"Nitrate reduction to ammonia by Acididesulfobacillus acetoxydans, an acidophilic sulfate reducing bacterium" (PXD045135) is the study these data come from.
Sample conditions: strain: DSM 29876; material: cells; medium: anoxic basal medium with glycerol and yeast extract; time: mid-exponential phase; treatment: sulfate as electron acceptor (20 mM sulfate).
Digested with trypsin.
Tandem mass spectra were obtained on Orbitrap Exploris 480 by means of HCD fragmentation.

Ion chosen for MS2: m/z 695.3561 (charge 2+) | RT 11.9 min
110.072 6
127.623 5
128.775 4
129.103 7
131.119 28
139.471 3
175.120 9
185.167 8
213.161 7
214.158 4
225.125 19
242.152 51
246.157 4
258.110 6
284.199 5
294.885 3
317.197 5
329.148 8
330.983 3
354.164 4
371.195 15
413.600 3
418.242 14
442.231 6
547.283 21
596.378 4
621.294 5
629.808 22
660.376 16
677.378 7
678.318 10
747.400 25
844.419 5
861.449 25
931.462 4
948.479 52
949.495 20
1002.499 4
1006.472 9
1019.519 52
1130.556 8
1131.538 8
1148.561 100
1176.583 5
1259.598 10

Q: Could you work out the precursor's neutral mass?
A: Taking the proton mass 1.00728 off the m/z and then multiplying by 2 gives 1388.698 Da.

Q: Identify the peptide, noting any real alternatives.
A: LQEASNSIETAAR (prob. 99%)

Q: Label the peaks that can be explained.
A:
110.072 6 ?
127.623 5 ?
128.775 4 ?
129.103 7 ?
131.119 28 ?
139.471 3 ?
175.120 9 y1
185.167 8 ?
213.161 7 ?
214.158 4 a2
225.125 19 b2-NH3
242.152 51 b2
246.157 4 y2
258.110 6 internal QE
284.199 5 ?
294.885 3 ?
317.197 5 y3
329.148 8 internal QEA
330.983 3 ?
354.164 4 b3-NH3
371.195 15 b3
413.600 3 ?
418.242 14 y4
442.231 6 b4
547.283 21 y5
596.378 4 ?
621.294 5 ?
629.808 22 y12-H2O 2+
660.376 16 y6
677.378 7 ?
678.318 10 ?
747.400 25 y7
844.419 5 y8-NH3
861.449 25 y8
931.462 4 y9-NH3
948.479 52 y9
949.495 20 ?
1002.499 4 y10-NH3
1006.472 9 ?
1019.519 52 y10
1130.556 8 y11-H2O
1131.538 8 y11-NH3
1148.561 100 y11
1176.583 5 ?
1259.598 10 y12-NH3